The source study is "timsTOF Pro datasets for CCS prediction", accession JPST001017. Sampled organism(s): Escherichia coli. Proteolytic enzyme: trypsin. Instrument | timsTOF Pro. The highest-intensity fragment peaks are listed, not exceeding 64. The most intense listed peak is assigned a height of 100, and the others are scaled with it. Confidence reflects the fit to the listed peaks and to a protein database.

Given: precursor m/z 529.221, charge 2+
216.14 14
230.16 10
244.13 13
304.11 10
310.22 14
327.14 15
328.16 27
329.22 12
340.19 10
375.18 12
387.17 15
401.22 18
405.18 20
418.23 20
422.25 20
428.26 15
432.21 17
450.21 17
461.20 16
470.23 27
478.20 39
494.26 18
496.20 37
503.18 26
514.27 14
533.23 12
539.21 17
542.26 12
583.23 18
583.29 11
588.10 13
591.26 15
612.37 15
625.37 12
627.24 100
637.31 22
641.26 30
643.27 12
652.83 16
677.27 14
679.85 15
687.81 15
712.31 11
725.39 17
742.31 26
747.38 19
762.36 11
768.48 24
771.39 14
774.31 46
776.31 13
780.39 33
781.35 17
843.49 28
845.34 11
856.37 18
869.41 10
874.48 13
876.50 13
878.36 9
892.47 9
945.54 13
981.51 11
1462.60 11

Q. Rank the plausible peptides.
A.
1) [-17.0265]-QTAFMDSM[+15.9949]K, firm

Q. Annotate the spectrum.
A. 496.20 (y4); 627.24 (y5); 774.31 (y6); 781.35 (y7-CH4SO); 845.34 (y7)

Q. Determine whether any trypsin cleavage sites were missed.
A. None.

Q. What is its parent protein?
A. Peptidase B (pepB, P58473), residues 208 to 216.

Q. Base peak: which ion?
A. Peak m/z 627.24 -> y5: the last 5 residues (MDSMK), charge 1+.